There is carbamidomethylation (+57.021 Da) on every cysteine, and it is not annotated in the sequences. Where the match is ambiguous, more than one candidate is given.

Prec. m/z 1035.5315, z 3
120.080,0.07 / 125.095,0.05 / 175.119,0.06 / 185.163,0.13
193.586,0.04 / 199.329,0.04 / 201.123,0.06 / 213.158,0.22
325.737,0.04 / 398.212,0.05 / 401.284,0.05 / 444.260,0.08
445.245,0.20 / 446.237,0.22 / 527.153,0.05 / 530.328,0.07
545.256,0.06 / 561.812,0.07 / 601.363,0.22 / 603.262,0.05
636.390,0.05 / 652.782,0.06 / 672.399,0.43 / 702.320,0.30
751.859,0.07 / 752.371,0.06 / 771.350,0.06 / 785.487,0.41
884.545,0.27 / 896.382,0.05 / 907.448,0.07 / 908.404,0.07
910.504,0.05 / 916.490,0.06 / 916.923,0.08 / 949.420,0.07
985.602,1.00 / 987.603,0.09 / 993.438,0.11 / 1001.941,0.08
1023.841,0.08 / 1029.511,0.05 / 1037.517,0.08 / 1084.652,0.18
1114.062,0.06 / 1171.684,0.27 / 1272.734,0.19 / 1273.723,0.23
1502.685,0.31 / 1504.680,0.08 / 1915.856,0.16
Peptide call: VLVDM[Oxidation]SRVQDDEVGDGTTSVTVLAAELLR
Probability: 0.99
Close rivals: none found
Mods: oxidation on M5
Monoisotopic mass: 3103.5707 Da
Matched intensity: 69%
Bond coverage: 15 of 28
Neutral mass: 3103.573 Da
Stretches of unproven order: V1-L2, V3-V8, Q9-E12, G14-T17
Explained peaks:
175.12  y1
185.16  a2
201.12  VT internal
213.16  b2
401.28  y3
530.33  y4
601.36  y5
672.40  y6
702.32  b12 2+
751.86  b13 2+
771.35  b14-H2O 2+
785.49  y7
884.55  y8
908.40  b17-NH3 2+
916.49  b8
916.92  b17 2+
985.60  y9
1001.94  b19-H2O 2+
1029.51  precursor-H2O 3+
1084.65  y10
1171.68  y11
1272.73  y12
1502.69  b13
1915.86  b18-H2O

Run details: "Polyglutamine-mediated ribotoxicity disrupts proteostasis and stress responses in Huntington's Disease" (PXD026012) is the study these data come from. Organisms in this study: Homo sapiens and Mus musculus. Sample details: method: HCD, Orbitrap MS/MS peak list (MaxQuant). Proteins were digested with trypsin. Processing: isotope clusters collapsed and converted to charge 1; other peaks left as measured.